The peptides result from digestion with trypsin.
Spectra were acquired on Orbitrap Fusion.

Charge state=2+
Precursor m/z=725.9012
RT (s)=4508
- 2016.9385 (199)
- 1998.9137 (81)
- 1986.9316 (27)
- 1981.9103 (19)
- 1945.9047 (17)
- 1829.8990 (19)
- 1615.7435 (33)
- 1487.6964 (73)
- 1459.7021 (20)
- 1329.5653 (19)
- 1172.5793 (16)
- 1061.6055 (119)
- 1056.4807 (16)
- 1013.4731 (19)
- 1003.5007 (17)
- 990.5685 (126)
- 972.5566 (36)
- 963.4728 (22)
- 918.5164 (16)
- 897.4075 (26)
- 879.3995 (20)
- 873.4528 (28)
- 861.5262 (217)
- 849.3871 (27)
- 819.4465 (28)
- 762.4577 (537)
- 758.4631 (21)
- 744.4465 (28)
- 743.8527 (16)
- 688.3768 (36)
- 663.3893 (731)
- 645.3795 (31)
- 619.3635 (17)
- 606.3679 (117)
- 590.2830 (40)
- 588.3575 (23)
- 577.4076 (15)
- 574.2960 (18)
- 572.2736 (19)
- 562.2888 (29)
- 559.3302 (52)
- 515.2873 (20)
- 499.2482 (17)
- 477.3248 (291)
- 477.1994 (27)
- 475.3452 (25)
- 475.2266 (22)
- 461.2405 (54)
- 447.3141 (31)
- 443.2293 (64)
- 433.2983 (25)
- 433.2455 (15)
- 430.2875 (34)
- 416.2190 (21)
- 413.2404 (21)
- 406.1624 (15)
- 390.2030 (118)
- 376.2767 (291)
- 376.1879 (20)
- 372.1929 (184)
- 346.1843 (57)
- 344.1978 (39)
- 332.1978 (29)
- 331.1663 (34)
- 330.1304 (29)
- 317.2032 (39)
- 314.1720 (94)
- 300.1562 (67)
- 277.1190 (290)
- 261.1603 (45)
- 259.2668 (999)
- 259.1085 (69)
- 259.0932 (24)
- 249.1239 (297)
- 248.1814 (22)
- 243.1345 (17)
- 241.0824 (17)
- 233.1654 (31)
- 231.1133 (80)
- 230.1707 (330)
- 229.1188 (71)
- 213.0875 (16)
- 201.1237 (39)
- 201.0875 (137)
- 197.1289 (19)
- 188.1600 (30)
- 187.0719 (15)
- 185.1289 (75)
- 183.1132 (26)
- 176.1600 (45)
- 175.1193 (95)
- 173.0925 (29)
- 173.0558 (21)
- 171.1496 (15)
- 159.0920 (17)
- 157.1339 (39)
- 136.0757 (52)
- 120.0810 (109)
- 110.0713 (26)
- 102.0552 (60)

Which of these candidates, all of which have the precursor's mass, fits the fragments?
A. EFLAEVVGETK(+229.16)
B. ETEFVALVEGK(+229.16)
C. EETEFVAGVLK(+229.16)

A, namely EFLAEVVGETK(+229.16). Matched b and y ion counts: 12 for A, 2 for B and 2 for C.

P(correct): 0.99
Peak assignments: 102.0552 = a1, 120.0810 = imm F, 157.1339 = int. LA-CO, 173.0925 = int. AE-CO, 185.1289 = int. LA, 187.0719 = int. GE, 201.0875 = int. AE, 201.1237 = int. EV-CO, 229.1188 = int. EV, 230.1707 = whole tag, 233.1654 = int. FL-CO, 249.1239 = a2, 259.1085 = b2-H2O, 261.1603 = int. FL, 277.1190 = b2, 300.1562 = int. AEV, 314.1720 = int. LAE, 332.1978 = int. FLA, 372.1929 = b3-H2O, 376.2767 = y1, 390.2030 = b3, 413.2404 = int. LAEV, 433.2455 = a4, 443.2293 = b4-H2O, 461.2405 = b4, 477.3248 = y2, 562.2888 = a5, 572.2736 = b5-H2O, 588.3575 = y3-H2O, 590.2830 = b5, 606.3679 = y3, 645.3795 = y4-H2O, 663.3893 = y4, 744.4465 = y5-H2O, 762.4577 = y5, 861.5262 = y6, 972.5566 = y7-H2O, 990.5685 = y7, 1061.6055 = y8